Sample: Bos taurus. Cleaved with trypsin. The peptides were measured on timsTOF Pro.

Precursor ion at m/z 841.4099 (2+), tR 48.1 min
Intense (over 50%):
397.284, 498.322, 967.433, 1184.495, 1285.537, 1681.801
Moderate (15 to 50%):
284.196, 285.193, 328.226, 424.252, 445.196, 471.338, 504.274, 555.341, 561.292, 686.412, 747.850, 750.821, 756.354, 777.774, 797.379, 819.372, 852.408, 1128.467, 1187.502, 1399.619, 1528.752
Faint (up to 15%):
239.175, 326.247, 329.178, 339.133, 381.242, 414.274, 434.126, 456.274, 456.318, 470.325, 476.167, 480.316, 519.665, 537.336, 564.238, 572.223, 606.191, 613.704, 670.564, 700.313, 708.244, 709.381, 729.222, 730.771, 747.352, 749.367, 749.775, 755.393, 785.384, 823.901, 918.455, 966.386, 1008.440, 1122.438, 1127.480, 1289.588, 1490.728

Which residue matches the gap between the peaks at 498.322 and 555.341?
Delta = 57.019; match: glycine (G) (residue mass 57.021).

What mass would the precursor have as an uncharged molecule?
From (m/z − 1.00728) × 2 we get 1680.805 Da.

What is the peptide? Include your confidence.
1. AVLITGC[+57.0215]DSGFGNATAK: 99%

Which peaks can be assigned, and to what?
mz,ion
284.196,b3
397.284,b4
480.316,b5-18
498.322,b5
504.274,y5
537.336,b6-18
555.341,b6
561.292,y6
564.238,y11^2
747.352,y15-18^2
747.850,y15-17^2
756.354,y15^2
797.379,y16-17^2
852.408,y9
967.433,y10
1127.480,y11
1184.495,y12
1285.537,y13
1681.801,p